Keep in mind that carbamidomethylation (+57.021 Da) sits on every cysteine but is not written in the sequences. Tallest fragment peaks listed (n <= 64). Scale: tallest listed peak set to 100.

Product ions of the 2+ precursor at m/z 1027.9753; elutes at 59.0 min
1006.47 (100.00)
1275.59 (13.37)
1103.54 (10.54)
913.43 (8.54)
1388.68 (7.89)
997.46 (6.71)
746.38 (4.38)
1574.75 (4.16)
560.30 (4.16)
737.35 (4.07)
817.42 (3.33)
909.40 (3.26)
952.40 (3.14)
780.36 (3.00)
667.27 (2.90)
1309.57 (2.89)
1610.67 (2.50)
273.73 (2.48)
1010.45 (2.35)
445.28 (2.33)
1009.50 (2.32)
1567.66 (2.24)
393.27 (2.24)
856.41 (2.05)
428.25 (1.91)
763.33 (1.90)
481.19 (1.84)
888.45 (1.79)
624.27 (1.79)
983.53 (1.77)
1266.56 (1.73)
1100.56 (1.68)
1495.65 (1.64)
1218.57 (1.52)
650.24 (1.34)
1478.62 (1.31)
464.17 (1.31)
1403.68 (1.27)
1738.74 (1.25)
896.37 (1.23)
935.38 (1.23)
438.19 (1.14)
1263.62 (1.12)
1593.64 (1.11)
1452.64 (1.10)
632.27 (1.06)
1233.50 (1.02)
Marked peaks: 445.28 y4 | 560.30 y5 | 746.38 y6 | 817.42 y7 | 888.45 y8 | 1103.54 y10 | 1218.57 y11 | 1275.59 y12 | 1388.68 y13 | 1574.75 y14 | 856.41 y15^2 | 913.43 y17^2 | 481.19 b4 | 667.27 b5 | 780.36 b6 | 952.40 b8 | 1309.57 b12 | 1495.65 b13 | 1610.67 b14 | 1738.74 b15 | 428.25 y4-17 | 1478.62 b13-17 | 1593.64 b14-17 | 438.19 int(GGHW)
Candidates:
1) (carb)-WGGHWLGDNTAAWDQLGK (likely)

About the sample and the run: The sample was sourced from Mus musculus. The sample: genotype: humanized sickle cell disease (Townes); material: urinary exosomes. The digestion used trypsin. Setup: LTQ Orbitrap, CID.